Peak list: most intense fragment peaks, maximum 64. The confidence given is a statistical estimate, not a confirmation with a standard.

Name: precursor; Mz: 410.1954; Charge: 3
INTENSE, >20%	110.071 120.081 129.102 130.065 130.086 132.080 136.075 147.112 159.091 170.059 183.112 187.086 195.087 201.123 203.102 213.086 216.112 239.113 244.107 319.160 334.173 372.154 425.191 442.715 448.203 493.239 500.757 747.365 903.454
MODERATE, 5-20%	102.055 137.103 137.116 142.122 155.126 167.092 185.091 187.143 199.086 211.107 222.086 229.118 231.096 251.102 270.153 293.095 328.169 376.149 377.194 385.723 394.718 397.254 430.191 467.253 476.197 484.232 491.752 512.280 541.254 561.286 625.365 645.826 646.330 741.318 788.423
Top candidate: GWTHWIEGDK
ID confidence: 0.99
Mass error: -2.4 ppm
Backbone bonds with an ion: 7 of 9
Species: Homo sapiens
Measured neutral mass: 1227.564 Da
Residues the ladder does not order: G1-W2, G8-D9
Marked peaks: y1 = 147.11, y3 = 319.16, y4 = 448.20, y5 = 561.29, y6 = 747.37, y7++ = 442.72, y8++ = 493.24, b2 = 244.11, y1-H2O = 129.10, y1-NH3 = 130.09, y4-H2O = 430.19, a2 = 216.11, int. WTH = 425.19, imm(E) = 102.06, imm(H) = 110.07, imm(W) = 159.09

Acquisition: Species sampled: Homo sapiens. The proteins were cleaved with trypsin. MS/MS fragmentation: HCD.